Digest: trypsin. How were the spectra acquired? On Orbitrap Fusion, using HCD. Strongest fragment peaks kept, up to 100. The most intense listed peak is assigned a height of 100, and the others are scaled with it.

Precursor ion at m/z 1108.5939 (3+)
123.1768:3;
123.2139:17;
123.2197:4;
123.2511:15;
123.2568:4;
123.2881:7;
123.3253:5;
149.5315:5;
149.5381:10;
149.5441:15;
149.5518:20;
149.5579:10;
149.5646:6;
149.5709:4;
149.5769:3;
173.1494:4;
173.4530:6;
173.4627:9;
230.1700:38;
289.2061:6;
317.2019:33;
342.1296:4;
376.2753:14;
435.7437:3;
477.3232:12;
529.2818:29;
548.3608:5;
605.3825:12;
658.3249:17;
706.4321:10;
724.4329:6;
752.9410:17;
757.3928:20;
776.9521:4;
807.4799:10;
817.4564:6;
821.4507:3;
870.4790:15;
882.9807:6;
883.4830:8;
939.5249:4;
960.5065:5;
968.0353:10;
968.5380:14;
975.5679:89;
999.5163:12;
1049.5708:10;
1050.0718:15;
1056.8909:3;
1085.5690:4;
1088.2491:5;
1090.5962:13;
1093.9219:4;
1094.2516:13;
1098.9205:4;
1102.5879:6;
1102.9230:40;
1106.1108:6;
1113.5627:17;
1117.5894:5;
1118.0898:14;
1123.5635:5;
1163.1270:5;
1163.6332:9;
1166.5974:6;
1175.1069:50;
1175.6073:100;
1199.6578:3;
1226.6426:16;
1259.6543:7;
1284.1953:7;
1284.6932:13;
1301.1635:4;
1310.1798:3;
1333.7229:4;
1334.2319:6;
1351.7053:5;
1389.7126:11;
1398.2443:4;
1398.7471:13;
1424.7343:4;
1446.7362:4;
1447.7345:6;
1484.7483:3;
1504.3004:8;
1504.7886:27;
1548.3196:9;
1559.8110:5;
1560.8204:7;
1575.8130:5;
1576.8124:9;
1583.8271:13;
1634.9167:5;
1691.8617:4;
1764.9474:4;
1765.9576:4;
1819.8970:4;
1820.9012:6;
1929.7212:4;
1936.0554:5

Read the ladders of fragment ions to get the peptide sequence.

Converting the precursor at m/z 1108.5939 (3+) to neutral mass gives 3322.760 Da.

y ions, from the C-terminus, starting at water plus a proton (19.018):
y1 376.2753: +357.2575 = K(+229.16)
y2 477.3232: +101.0479 = T
y3 548.3608: +71.0376 = A
y4 605.3825: +57.0217 = G
y5 706.4321: +101.0496 = T
y6 807.4799: +101.0478 = T
y8 975.5679: +168.0880 = a gap consistent with A + P
y9 1090.5962: +115.0283 = D
y? 1764.9474: +674.3512 = an unread stretch
The gap from the last y ion to the whole peptide (MH+) is 1558.82, which corresponds to an unread stretch

Stepping through the b ions from the N-terminus, beginning from a proton (1.007):
b1 317.2019: +316.1946 = S with the terminal +229.16
b3 529.2818: +212.0799 = a gap consistent with D + P
b4 658.3249: +129.0431 = E
b5 757.3928: +99.0679 = V
b6 870.4790: +113.0862 = L/I
b7 999.5163: +129.0373 = E
b8 1113.5627: +114.0464 = N
b9 1226.6426: +113.0799 = L/I
b10 1389.7126: +163.0700 = Y
b11 1446.7362: +57.0236 = G
b12 1559.8110: +113.0748 = L/I
b14 1819.8970: +260.0860 = a gap consistent with E + M

Given the precursor mass, the b ion at 1819.8970 and the y ion at 1090.5962 break bonds that are 414.28 apart: a gap consistent with G + K(+229.16)

Combined: (tmt)-S[212.0799 Da]EVLENLYGL[260.0860 Da][414.28 Da]D[168.0880 Da]TTGATK(tmt). These steps give only the mass of each gap. Leu and Ile weigh the same, so both are written L.

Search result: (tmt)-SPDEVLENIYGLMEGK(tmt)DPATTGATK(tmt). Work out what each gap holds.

Gap 212.0799 -> PD (212.080)
Gap 260.0860 -> ME (260.083)
Gap 414.28 -> GK(tmt) (414.279)
Gap 168.0880 -> PA (168.090)
Calculated mass 3322.758 Da; observed 3322.760 Da.

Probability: 0.99
Fragment matches:
ion	m/z
intact tag	230.17
a(1)	289.21
b(1)	317.20
PDE internal	342.13
y(1)	376.28
y(2)	477.32
b(3)	529.28
y(3)	548.36
y(4)	605.38
b(4)	658.32
y(5)	706.43
y(10)^2	724.43
y(11)^2	752.94
b(5)	757.39
y(6)	807.48
y(12)^2	817.46
b(6)	870.48
y(13)^2	882.98
y(13)^2 iso1	883.48
y(14)^2	939.52
y(15)^2	968.04
y(15)^2 iso1	968.54
y(8)	975.57
b(7)	999.52
y(16)^2	1049.57
y(16)^2 iso1	1050.07
a(8)	1085.57
y(9)	1090.60
p-18^3	1102.59
p-17^3	1102.92
y(17)^2	1106.11
b(8)	1113.56
b(16)^2	1117.59
y(18)^2	1163.13
y(18)^2 iso1	1163.63
b(17)-17^2	1166.60
b(17)^2	1175.11
b(17)^2 iso1	1175.61
b(9)	1226.64
y(20)^2	1284.20
y(20)^2 iso1	1284.69
b(20)-17^2	1301.16
y(21)^2	1333.72
y(21)^2 iso1	1334.23
b(10)	1389.71
y(22)^2	1398.24
y(22)^2 iso1	1398.75
b(11)	1446.74
b(11) iso1	1447.73
y(24)^2	1504.30
b(12)	1559.81
b(12) iso1	1560.82
y(13)	1764.95
y(13) iso1	1765.96
b(14)	1819.90
b(14) iso1	1820.90